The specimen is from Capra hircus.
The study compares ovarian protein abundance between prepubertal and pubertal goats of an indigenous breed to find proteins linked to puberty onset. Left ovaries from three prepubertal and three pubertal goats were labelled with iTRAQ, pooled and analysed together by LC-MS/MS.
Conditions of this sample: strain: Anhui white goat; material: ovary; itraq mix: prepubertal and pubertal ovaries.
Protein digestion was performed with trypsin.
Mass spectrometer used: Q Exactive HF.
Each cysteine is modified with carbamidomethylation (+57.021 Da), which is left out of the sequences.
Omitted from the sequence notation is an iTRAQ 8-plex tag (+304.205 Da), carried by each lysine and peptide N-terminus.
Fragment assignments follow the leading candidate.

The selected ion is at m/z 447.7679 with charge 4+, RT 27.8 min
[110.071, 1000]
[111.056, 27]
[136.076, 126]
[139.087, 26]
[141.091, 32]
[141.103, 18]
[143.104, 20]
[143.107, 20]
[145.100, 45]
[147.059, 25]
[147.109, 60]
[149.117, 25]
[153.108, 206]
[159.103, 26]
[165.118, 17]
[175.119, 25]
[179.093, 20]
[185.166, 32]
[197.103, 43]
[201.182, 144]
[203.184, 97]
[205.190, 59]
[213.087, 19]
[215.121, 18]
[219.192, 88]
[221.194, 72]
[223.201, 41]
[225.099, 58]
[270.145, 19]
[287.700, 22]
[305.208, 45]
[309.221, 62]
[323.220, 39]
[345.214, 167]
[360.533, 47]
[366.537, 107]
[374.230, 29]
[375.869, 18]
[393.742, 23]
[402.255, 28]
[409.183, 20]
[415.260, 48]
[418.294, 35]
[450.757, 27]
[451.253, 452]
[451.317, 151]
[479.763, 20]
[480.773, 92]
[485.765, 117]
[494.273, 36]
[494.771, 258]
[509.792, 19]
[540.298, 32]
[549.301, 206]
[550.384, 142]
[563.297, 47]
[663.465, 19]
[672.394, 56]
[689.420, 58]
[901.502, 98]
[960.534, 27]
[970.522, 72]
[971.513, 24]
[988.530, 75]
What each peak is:
ion	m/z
immonium H	110.071
b5²⁺	451.253
b6²⁺	494.771
b3²⁺	345.214
y1	451.317
y2	550.384
b6-H2O²⁺	485.765
b5	901.502
b6	988.530
b6-H2O	970.522
b3	689.420
internal SH	225.099
b3-NH3	672.394
b7²⁺	563.297
tag ion	305.208
internal SH-CO	197.103
b1	418.294
a6	960.534
b6-NH3	971.513
b4²⁺	393.742
b2²⁺	287.700
y3	663.465
internal DP	213.087
b7³⁺	375.869
Top candidate: LRDPDSHIVK (0.99)
PTMs: only the fixed ones
Formula: C65[13C]14H134N22[15N]2O22
Precursor error: -5.0 ppm
Backbone bonds with an ion: 9 of 9
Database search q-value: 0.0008
Residues whose order the peaks leave open: none